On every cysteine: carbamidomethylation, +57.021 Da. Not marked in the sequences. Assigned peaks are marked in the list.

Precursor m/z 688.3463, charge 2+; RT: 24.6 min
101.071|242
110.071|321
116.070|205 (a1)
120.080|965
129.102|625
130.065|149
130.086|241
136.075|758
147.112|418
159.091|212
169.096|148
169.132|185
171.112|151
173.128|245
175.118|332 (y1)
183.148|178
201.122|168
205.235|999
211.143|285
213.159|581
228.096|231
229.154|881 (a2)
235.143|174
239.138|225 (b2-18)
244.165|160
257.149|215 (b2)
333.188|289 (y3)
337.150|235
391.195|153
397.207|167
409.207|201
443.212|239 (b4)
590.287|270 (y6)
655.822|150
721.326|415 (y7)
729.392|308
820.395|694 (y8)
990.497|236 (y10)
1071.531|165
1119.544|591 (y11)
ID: [Acetyl]-TIEGIVMAADSAR (confidence 0.75)
Measured neutral mass: 1374.678 Da

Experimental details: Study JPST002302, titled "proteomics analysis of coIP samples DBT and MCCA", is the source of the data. Material from Mus musculus was analysed. The sample: genotype: wild type; treatment: anti-DBT antibody pull-down. Digested with trypsin. Mass spectrometer Q Exactive, fragmentation HCD.